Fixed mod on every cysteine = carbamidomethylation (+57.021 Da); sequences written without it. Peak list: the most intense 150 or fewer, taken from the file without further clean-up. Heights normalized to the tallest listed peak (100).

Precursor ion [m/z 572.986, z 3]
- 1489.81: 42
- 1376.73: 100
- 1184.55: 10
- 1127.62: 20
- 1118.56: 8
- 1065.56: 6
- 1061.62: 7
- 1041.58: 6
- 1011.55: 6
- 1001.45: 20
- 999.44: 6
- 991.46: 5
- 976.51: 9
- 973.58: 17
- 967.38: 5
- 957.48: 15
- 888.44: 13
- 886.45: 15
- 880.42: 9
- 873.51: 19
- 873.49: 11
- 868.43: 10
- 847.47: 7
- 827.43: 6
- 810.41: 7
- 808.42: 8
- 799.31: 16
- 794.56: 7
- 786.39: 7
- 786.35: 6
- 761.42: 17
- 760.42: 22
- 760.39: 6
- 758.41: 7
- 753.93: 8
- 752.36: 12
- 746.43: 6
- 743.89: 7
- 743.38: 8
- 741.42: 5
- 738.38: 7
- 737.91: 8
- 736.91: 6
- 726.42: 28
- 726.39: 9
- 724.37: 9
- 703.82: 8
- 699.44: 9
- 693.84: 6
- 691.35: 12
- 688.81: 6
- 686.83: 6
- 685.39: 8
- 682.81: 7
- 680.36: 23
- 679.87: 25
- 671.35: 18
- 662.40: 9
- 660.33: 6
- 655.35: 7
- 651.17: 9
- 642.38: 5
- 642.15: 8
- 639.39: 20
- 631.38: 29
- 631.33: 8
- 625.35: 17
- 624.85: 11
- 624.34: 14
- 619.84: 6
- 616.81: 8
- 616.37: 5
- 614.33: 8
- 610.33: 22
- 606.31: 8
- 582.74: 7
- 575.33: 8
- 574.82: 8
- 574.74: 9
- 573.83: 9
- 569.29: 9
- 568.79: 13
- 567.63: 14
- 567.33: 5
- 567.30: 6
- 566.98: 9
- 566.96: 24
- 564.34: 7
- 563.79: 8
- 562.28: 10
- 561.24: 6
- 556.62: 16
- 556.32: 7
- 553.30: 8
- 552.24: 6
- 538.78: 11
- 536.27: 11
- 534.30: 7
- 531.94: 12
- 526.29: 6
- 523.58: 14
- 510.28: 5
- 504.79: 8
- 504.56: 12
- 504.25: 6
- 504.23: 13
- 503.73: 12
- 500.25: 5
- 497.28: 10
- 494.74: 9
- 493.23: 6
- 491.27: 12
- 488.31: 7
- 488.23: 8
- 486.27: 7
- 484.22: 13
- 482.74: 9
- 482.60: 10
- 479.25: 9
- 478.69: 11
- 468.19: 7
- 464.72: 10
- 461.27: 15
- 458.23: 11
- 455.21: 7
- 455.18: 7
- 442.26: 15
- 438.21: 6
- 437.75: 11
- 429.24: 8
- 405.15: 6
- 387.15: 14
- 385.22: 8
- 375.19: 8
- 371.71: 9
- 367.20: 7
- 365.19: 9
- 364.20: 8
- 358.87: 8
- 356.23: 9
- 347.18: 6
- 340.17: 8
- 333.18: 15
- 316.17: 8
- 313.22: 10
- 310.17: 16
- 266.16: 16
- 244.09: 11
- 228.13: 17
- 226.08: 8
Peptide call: GGLIETSSVIEGLKEGK
Estimated confidence: confident
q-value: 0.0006
Source protein: D-lactate dehydrogenase (SAMN05444388_11375, A0A1M5UAT3)
Protein positions: 236-252
Taxon: Flavobacterium johnsoniae
Observed mass: 1715.936 Da
Identified fragments: y3 +EGK = 333.18, y4 +K = 461.27, y6 +GL = 631.38, y7 +E = 760.42, y8 +I = 873.51, y12++ = 624.34, y13 +E = 1376.73, y14 +I = 1489.81, y14+++ = 497.28, b3 +GGL = 228.13, y7-NH3 = 743.38, y7-H2O++ = 371.71, y10-H2O = 1041.58, y13-H2O++ = 679.87, y14-NH3++ = 736.91, b6-H2O = 553.30, p-H2O+++ = 566.98, int(TSSV) = 375.19, y13-H2O++ M+1 = 680.36, y7 M+1 = 761.42

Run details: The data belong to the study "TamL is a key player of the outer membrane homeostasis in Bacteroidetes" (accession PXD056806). Species sampled: Flavobacterium johnsoniae. Experimental condition: medium: CYE medium. enzyme=trypsin. Instrument for these spectra: timsTOF Pro.